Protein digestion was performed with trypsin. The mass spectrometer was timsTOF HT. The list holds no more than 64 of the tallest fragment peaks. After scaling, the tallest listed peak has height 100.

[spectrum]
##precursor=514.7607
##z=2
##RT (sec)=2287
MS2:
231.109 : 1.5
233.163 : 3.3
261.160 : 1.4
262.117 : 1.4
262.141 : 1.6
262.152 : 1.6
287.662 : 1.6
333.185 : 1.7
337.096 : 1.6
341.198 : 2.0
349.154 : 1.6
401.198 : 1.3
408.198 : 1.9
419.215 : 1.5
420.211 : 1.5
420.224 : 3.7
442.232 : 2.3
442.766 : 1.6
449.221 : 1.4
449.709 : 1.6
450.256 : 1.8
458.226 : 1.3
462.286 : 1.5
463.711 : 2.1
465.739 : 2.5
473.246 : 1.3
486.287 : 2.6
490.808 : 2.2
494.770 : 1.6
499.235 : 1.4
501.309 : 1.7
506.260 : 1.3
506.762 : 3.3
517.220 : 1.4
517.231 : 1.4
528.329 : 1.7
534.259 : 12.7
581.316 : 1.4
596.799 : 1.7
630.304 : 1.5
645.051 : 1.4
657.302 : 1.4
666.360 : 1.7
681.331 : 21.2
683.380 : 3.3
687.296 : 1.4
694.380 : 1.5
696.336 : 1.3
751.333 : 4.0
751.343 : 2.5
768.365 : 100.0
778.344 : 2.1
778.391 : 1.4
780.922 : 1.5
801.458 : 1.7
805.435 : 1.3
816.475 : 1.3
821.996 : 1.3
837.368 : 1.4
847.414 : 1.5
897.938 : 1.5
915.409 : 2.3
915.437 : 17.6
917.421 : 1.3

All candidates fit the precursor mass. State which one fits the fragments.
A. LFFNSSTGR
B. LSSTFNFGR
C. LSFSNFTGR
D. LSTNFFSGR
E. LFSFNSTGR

Option E. The matched b and y ions number 7 for A, 2 for B, 5 for C, 2 for D and 9 for E.

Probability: 99%
Fragment matches:
ion	m/z
a2	233.163
b2	261.160
internal FN	262.117
y3	333.185
y4	420.224
y8-H2O²⁺	449.221
y8-NH3²⁺	449.709
y8²⁺	458.226
y5-NH3	517.231
y5	534.259
y6	681.331
b6	696.336
y7-NH3	751.333
y7	768.365
b8-NH3	837.368
y8	915.437